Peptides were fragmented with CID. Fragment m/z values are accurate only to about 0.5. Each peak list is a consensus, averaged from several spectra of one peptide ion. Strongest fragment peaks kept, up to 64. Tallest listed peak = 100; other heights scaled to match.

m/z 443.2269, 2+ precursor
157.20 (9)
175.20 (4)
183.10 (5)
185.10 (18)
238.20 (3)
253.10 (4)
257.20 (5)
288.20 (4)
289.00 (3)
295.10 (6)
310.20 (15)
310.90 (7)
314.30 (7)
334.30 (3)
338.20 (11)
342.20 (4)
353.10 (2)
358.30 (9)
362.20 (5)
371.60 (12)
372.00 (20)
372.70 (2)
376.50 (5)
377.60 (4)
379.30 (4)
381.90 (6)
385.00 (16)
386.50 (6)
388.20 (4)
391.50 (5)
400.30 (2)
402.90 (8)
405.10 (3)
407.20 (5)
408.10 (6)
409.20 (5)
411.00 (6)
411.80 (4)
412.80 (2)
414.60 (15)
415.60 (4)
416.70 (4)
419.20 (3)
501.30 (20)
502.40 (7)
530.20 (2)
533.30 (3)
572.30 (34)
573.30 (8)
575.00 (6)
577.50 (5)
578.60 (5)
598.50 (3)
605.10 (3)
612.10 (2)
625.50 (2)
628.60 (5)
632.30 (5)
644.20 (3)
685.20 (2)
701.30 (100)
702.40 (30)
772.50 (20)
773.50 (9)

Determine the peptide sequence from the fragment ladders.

The precursor m/z of 443.2269 at charge 2+ translates to a neutral mass of 884.439 Da.

In the y series, reading runs from the C-terminus and begins at water plus a proton (19.018):
y1 175.20: +156.18 = R
y2 338.20: +163.00 = Y
y3 501.30: +163.10 = Y
y4 572.30: +71.00 = A
y5 701.30: +129.00 = E
y6 772.50: +71.20 = A
Intact peptide (MH+) less the final y ion: 112.95 = L/I

The b-ion series, read from the N-terminus, with a start of 1.007 (one proton):
b2 185.10: +184.09 = a gap, perhaps A + L/I, or P + S
b3 314.30: +129.20 = E

Peptide match IAEAYYR; calc. mass 884.439 Da. These steps cannot tell L from I.

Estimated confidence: very strong, 99%
Annotated peaks:
701.30 y5
572.30 y4
702.40 y5 iso1
772.50 y6
501.30 y3
185.10 b2
338.20 y2
157.20 a2 or y1-H2O
773.50 y6 iso1
573.30 y4 iso1
502.40 y3 iso1
314.30 b3
175.20 y1
530.20 b5-H2O